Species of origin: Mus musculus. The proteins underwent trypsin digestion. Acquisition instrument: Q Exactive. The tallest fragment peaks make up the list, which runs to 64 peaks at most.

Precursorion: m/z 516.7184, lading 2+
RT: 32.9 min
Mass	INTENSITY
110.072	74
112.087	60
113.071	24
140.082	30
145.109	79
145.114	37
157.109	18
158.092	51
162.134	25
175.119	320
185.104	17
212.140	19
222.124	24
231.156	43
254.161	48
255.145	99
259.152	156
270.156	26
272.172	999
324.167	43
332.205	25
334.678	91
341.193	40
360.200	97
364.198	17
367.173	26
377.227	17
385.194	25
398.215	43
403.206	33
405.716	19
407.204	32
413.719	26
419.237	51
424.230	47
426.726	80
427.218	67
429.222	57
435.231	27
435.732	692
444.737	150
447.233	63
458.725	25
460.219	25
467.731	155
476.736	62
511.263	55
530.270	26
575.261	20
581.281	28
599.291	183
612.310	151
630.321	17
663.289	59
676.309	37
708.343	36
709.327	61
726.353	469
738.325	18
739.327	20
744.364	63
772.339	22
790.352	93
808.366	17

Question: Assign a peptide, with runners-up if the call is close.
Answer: (itraq4)-NTSM(ox)S(ph)PR
Probability correct: 99%

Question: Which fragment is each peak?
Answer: 112.087 [R-NH3 immonium] | 145.109 [whole tag] | 157.109 [y1-H2O+] | 158.092 [y1-NH3+] | 175.119 [y1+] | 231.156 [a1+] | 254.161 [y2-H2O+] | 255.145 [y2-NH3+] | 259.152 [b1+] | 272.172 [y2+] | 332.205 [a2+] | 341.193 [y3-H3PO4+] | 360.200 [b2+] | 419.237 [a3+] | 429.222 [b3-H2O+] | 447.233 [b3+] | 467.731 [p-H3PO4++] | 530.270 [b4-CH4SO+] | 575.261 [y5-H3PO4+] | 663.289 [b5-H3PO4+] | 676.309 [y6-H3PO4+]

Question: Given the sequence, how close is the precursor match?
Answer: theoretical_mz=516.7187; error=-0.6 ppm.

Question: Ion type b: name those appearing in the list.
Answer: b1, b2 and b3.

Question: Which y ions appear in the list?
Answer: y1 and y2.

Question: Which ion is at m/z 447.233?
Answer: The peak at m/z 447.233 is the ion b3+, which here means the first 3 residues (NTS), charge 1+.